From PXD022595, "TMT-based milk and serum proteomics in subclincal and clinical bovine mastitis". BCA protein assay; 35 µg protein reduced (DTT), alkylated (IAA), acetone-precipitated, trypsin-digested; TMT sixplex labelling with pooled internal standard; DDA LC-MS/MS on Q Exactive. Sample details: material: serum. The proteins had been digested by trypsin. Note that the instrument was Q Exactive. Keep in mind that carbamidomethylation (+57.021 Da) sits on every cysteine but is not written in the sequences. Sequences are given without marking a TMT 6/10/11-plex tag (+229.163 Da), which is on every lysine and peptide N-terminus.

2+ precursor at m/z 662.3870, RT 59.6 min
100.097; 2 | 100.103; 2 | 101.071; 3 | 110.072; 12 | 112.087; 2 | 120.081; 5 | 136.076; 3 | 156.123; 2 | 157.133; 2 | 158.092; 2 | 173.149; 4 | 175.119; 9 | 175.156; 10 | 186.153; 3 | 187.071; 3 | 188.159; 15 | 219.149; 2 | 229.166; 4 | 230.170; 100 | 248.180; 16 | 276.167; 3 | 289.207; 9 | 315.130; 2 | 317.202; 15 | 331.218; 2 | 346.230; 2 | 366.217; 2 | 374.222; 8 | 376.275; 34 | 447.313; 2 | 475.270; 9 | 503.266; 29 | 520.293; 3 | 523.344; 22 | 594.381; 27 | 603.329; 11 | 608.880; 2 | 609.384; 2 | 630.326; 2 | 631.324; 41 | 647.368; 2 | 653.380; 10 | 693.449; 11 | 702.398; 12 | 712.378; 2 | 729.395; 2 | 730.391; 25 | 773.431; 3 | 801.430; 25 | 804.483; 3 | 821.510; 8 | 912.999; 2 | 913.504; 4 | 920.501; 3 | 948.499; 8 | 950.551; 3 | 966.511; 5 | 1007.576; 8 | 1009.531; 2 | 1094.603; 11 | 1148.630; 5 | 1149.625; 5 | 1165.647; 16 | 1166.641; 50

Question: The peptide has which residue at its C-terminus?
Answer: Lysine (K)

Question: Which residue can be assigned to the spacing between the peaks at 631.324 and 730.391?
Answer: gap=99.067; residue=valine (V); residue mass=99.068

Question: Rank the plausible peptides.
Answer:
  SGEQVAFK (prob. 99%)

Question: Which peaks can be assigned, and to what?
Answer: 376.275 [y1], 523.344 [y2], 594.381 [y3], 693.449 [y4], 821.510 [y5], 950.551 [y6], 1007.576 [y7], 317.202 [b1], 374.222 [b2], 503.266 [b3], 631.324 [b4], 730.391 [b5], 801.430 [b6], 948.499 [b7], 804.483 [y5-17], 712.378 [b5-18], 289.207 [a1], 346.230 [a2], 475.270 [a3], 603.329 [a4], 702.398 [a5], 773.431 [a6], 920.501 [a7], 653.380 [precursor-18^2], 187.071 [internal GE], 315.130 [internal GEQ], 101.071 [immonium Q], 120.081 [immonium F], 230.170 [tag ion]

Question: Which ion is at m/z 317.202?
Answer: The ion b1 gives the peak at m/z 317.202; it corresponds to the first residue (S), charge 1+.

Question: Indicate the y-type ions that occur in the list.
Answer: y1, y2, y3, y4, y5, y6 and y7.